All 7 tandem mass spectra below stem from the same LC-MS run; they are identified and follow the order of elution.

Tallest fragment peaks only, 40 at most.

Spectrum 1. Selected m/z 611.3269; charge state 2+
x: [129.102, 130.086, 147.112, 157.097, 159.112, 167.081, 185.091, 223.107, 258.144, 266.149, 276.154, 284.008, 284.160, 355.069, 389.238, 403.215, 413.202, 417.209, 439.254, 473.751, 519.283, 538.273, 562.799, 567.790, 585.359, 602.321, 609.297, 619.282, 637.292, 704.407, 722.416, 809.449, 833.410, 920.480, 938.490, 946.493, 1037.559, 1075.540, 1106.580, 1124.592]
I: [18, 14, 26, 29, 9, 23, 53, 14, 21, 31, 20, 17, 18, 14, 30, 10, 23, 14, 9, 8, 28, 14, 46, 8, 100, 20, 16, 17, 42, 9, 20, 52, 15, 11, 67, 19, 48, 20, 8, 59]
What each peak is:
  147.112 y1 +K
  276.154 y2 +E
  389.238 y3 +L
  585.359 y5 +PV
  722.416 y6 +H
  809.449 y7 +S
  938.490 y8 +E
  1037.559 y9 +V
  519.283 y9 2+
  1124.592 y10 +S
  562.799 y10 2+
  185.091 b2 +PS
  284.160 b3 +V
  413.202 b4 +E
  637.292 b6 +SH
  833.410 b8 +PV
  417.209 b8 2+
  946.493 b9 +L
  473.751 b9 2+
  1075.540 b10 +E
  538.273 b10 2+
  129.102 y1-H2O
  130.086 y1-NH3
  258.144 y2-H2O
  704.407 y6-H2O
  920.480 y8-H2O
  1106.580 y10-H2O
  167.081 b2-H2O
  266.149 b3-H2O
  619.282 b6-H2O
  157.097 a2
  609.297 a6
  602.321 precursor-H2O 2+
  439.254 int(PVLE)
Assignment: PSVESHPVLEK [near certain, 99%]

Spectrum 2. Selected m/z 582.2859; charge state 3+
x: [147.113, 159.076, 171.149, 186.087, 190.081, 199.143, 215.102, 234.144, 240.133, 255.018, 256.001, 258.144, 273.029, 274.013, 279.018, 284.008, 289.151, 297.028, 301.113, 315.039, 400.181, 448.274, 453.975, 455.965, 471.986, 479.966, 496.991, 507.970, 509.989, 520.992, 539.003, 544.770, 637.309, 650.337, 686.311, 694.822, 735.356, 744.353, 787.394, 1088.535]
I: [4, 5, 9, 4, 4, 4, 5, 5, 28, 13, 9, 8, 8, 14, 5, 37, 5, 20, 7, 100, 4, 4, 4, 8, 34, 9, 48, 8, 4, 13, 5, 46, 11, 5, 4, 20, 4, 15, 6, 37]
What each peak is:
  147.113 y1 +K
  234.144 y2 +S
  448.274 y4 +TL
  650.337 y6 +SD
  787.394 y7 +H
  1088.535 y10 +PGF
  544.770 y10 2+
  637.309 y12 2+ +GQ
  694.822 y13 2+ +D
  744.353 y14 2+ +V
  159.076 b2 +GT
  258.144 b3 +V
  686.311 y13-NH3 2+
  735.356 y14-H2O 2+
  240.133 b3-H2O
  301.113 int(DGQ)
  400.181 int(VDGQ)
Assignment: GTVVDGQPGFHSDTLSK [near certain, 99%]

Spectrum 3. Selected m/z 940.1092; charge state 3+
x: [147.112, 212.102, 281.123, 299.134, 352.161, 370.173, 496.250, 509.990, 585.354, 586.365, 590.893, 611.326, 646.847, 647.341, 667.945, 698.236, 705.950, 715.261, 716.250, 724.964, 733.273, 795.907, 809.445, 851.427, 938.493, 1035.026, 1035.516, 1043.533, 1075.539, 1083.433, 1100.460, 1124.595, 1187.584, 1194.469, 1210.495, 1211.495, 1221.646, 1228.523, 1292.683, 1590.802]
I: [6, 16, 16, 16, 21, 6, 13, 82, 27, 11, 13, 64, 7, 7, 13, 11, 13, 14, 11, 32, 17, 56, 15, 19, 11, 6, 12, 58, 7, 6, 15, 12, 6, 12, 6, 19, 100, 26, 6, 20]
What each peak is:
  147.112 y1 +K
  585.354 y5
  809.445 y7 +SH
  938.493 y8 +E
  1124.595 y10 +SV
  1221.646 y11 +P
  611.326 y11 2+
  1292.683 y12 +A
  646.847 y12 2+
  1590.802 y15 +PNS
  795.907 y15 2+
  1043.533 y20 2+
  1187.584 y23 2+ +SNS
  733.273 b9
  1100.460 b13
  1228.523 b14 +Q
  851.427 y16-NH3 2+
  1035.026 y20-NH3 2+
  715.261 b9-H2O
  716.250 b9-NH3
  1083.433 b13-NH3
  1210.495 b14-H2O
  1211.495 b14-NH3
  212.102 int(PN)
  281.123 int(NSP-H2O)
  299.134 int(NSP)
  370.173 int(PNSA)
  496.250 int(PGNVQ)
Assignment: GGAGSDSNSPGNVQPNSAPSVESHPVLEK [very likely, 90%]

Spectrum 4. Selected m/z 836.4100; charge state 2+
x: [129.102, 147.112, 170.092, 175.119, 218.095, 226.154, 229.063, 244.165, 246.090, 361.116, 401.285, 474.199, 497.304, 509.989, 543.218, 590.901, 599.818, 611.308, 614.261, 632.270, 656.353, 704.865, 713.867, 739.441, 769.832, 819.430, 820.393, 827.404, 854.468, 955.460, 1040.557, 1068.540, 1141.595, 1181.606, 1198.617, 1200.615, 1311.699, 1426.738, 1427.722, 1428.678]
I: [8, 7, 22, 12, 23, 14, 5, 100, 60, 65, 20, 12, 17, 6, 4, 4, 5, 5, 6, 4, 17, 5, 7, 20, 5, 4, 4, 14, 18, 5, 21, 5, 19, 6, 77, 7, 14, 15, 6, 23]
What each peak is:
  147.112 y1 +K
  244.165 y2 +P
  497.304 y5 +GPV
  739.441 y7 +NK
  854.468 y8 +D
  1040.557 y9 +W
  1141.595 y10 +T
  1198.617 y11 +G
  599.818 y11 2+
  1311.699 y12 +I
  656.353 y12 2+
  1426.738 y13 +D
  713.867 y13 2+
  246.090 b2 +NM
  361.116 b3 +D
  474.199 b4 +I
  632.270 b6 +GT
  129.102 y1-H2O
  226.154 y2-H2O
  704.865 y13-H2O 2+
  229.063 b2-NH3
  614.261 b6-H2O
  218.095 a2
  827.404 precursor-H2O 2+
Assignment: NMDIGTWDNKGPVPK [near certain, 99%]

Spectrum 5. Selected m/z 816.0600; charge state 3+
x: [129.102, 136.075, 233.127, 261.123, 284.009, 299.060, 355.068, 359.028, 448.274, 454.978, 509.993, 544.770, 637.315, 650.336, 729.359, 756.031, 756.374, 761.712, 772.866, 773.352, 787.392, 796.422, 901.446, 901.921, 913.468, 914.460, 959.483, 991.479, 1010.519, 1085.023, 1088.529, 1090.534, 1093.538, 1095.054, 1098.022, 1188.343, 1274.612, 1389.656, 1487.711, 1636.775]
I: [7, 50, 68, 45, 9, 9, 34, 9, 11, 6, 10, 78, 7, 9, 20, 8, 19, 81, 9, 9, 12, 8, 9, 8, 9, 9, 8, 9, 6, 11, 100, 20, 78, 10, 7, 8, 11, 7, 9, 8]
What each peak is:
  448.274 y4
  650.336 y6 +SD
  787.392 y7 +H
  991.479 y9 +GF
  1088.529 y10 +P
  544.770 y10 2+
  637.315 y12 2+ +GQ
  1487.711 y14 +VD
  901.446 y18 2+
  1093.538 y22 2+
  729.359 y22 3+
  761.712 y23 3+ +P
  261.123 b2 +YP
  959.483 b10
  129.102 y1-H2O
  1085.023 y22-NH3 2+
  1098.022 b22-H2O 2+
  233.127 a2
  136.075 Imm-Y
Assignment: YPPSSLGGTVVDGQPGFHSDTLSK [very likely, 90%]

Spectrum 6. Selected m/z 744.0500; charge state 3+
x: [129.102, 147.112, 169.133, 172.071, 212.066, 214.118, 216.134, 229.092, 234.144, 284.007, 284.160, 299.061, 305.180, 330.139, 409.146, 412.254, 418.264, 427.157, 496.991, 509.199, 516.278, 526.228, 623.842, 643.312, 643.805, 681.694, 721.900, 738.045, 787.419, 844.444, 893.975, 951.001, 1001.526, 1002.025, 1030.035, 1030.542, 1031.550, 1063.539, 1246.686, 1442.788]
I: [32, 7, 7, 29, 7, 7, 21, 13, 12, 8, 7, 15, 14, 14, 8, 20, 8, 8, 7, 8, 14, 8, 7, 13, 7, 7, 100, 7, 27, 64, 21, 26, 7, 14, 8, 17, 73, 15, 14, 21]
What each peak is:
  147.112 y1 +K
  234.144 y2 +S
  305.180 y3 +A
  418.264 y4 +I
  1031.550 y10
  516.278 y10 2+
  1246.686 y12 +SK
  623.842 y12 2+
  1442.788 y14 +PV
  721.900 y14 2+
  787.419 y15 2+ +M
  844.444 y16 2+ +N
  893.975 y17 2+ +V
  951.001 y18 2+ +N
  1001.526 y19 2+ +T
  1030.035 y20 2+ +G
  172.071 b2 +NG
  229.092 b3 +G
  330.139 b4 +T
  129.102 y1-H2O
  216.134 y2-H2O
  212.066 b3-NH3
  427.157 b5-NH3
  526.228 b6-NH3
  738.045 precursor-H2O 3+
  214.118 int(NV)
  284.160 int(PVS)
  412.254 int(PVSK)
  1002.025 y19 2+ 13C
  1030.542 y20 2+ 13C
Assignment: NGGTNVNMPVSKPTSWAAIASK [very likely, 90%]

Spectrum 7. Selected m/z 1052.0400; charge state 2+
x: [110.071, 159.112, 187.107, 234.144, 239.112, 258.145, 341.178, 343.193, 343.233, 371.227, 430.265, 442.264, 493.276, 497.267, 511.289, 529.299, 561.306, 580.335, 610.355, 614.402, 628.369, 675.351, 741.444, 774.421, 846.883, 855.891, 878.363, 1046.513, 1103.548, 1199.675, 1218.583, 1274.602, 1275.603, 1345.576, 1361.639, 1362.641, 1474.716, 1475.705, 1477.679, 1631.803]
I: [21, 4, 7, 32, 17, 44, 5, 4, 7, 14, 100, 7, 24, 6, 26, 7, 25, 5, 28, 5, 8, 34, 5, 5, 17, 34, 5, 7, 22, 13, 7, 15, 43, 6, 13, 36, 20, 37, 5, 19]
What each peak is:
  234.144 y2 +SK
  430.265 y4 +PV
  561.306 y5 +M
  675.351 y6 +N
  774.421 y7 +V
  1046.513 y10 +GTN
  1103.548 y11 +G
  1218.583 y12 +N[Deamidated]
  1275.603 y13 +G
  1362.641 y14 +S
  1475.705 y15 +L
  1631.803 y17 +GV
  187.107 b2 +SV
  258.145 b3 +A
  371.227 b4 +L
  529.299 b6 +TG
  628.369 b7 +V
  741.444 b8 +L
  511.289 b6-H2O
  610.355 b7-H2O
  159.112 a2
  343.233 a4
Assignment: SVALTGVLSGN[Deamidated]GGTNVNMPVSK [near certain, 99%]

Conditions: Material from Homo sapiens was analysed. Acquired with HCD fragmentation.